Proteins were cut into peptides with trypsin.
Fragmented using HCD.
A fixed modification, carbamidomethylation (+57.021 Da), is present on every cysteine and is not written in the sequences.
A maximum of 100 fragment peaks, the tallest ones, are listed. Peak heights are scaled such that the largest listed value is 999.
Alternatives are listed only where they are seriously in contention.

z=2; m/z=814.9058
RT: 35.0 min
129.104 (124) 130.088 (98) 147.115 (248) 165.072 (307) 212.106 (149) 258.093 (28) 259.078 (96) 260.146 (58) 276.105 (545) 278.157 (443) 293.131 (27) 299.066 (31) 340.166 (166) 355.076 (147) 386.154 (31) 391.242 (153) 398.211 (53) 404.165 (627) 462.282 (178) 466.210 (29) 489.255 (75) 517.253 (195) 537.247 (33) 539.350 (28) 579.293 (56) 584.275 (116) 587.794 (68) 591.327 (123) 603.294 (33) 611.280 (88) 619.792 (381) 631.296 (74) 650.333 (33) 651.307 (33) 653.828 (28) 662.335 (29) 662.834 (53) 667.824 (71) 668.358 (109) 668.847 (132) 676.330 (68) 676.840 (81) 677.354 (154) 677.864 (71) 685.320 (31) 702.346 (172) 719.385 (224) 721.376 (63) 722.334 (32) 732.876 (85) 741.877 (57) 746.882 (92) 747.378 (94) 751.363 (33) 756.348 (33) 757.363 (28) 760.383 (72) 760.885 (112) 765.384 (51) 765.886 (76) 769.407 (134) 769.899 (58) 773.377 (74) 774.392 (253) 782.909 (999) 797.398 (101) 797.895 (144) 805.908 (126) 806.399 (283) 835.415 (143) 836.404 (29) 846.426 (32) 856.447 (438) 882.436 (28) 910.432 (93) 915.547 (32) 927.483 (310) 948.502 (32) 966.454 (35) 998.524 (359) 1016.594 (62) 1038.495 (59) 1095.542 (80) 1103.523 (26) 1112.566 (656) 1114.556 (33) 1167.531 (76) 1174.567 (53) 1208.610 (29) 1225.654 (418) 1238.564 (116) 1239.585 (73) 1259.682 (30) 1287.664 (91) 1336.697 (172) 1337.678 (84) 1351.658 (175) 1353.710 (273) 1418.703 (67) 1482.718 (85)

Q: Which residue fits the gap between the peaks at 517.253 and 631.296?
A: The spacing of 114.043 matches asparagine (N), whose residue mass is 114.043.

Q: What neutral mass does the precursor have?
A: (m/z − 1.00728) × 2 = 1627.797 Da.

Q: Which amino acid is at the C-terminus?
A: The residue is lysine (K).

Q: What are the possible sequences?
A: M(ox)QQLNAAHQEALMK
Posterior probability: 0.99

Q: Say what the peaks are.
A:
129.10 → y1-H2O
130.09 → y1-NH3
147.12 → y1
212.11 → b2-CH4SO
258.09 → b2-H2O
259.08 → b2-NH3
260.15 → y2-H2O
276.11 → b2
278.16 → y2
340.17 → b3-CH4SO
386.15 → b3-H2O
391.24 → y3
404.17 → b3
462.28 → y4
466.21 → internal-AHQE
489.26 → a4
517.25 → b4
584.28 → b10^2
591.33 → y5
611.28 → b11-NH3^2
619.79 → b11^2
631.30 → b5
667.82 → b12-NH3^2
668.36 → y12-H2O^2
668.85 → y12-NH3^2
676.33 → b12^2
677.35 → y12^2
719.39 → y6
732.88 → y13-NH3^2
756.35 → b7-NH3
773.38 → b7
782.91 → p-CH4SO^2
805.91 → p-H2O^2
806.40 → p-NH3^2
856.45 → y7
882.44 → a8
910.43 → b8
927.48 → y8
998.52 → y9
1038.50 → b9
1095.54 → y10-NH3
1112.57 → y10
1167.53 → b10
1174.57 → b11-CH4SO
1225.65 → y11
1238.56 → b11
1287.66 → b12-CH4SO
1336.70 → y12-NH3
1351.66 → b12
1353.71 → y12
1418.70 → b13-CH4SO

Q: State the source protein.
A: Kinetochore protein Nuf2 (NUF2, Q9BZD4), residues 152 to 165.

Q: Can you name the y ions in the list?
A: y1, y2, y3, y4, y5, y6, y7, y8, y9, y10, y11 and y12.

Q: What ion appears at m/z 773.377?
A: The peak at m/z 773.377 belongs to b7, i.e. the first 7 residues (MQQLNAA), charge 1+.

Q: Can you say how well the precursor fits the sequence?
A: Computed m/z 814.8978, giving +9.8 ppm error.